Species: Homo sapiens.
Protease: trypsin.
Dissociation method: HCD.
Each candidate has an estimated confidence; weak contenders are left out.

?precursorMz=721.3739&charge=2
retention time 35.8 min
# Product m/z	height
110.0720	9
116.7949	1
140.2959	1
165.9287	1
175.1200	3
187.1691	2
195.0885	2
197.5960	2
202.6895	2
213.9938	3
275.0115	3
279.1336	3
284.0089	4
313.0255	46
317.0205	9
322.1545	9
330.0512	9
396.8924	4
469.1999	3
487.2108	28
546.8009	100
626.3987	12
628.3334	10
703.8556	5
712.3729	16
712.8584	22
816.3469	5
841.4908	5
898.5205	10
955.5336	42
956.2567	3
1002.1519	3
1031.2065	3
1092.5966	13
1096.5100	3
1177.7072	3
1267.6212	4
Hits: {"WYHGGSQPIQIR": "firm, 99%"}
Modified residues: none
Monoisotopic mass: 1440.7262 Da
Precursor error: +4.9 ppm
Explained intensity: 73%
Source protein: Calcium uptake protein 1, mitochondrial (MICU1, Q9BPX6)
Residues: 19-30
Organism: Homo sapiens
Order not shown by the fragments: S6-Q7, P8-I11
Peaks accounted for: 175.12 is y1 | 626.40 is y5 | 841.49 is y7 | 898.52 is y8 | 955.53 is y9 | 1092.60 is y10 | 546.80 is y10++ | 628.33 is y11++ | 487.21 is b3 | 816.35 is b7 | 1267.62 is b11 | 469.20 is b3-H2O | 322.15 is a2 | 712.37 is prec-H2O++ | 712.86 is prec-NH3++ | 195.09 is internal HG | 110.07 is imm H